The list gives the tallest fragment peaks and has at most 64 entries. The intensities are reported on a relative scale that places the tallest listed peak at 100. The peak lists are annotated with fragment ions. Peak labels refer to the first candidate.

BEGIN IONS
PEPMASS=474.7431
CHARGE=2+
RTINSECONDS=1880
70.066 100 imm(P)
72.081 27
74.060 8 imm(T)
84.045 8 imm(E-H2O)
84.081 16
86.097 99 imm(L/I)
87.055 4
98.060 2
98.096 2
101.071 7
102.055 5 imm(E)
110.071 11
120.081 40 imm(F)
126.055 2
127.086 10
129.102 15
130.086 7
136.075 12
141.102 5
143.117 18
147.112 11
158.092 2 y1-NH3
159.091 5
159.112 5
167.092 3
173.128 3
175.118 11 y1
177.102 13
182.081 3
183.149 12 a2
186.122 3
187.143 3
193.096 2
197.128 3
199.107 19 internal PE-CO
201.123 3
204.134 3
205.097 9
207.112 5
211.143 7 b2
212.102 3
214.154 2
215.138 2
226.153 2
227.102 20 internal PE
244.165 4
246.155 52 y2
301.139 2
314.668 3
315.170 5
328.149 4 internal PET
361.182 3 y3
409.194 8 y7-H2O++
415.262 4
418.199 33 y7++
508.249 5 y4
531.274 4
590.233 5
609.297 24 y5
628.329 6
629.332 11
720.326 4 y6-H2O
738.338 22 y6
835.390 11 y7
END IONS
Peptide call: LPETFDAR
How sure: confident, 99%
Calculated monoisotopic mass: 947.4712 Da
Mass error: +0.4 ppm
Bonds covered: 7 of 7
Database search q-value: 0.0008
Order taken from the database: none

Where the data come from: Experimental condition: genotype: wild type; material: liver. Cleavage enzyme: trypsin. Fragmentation technique: HCD.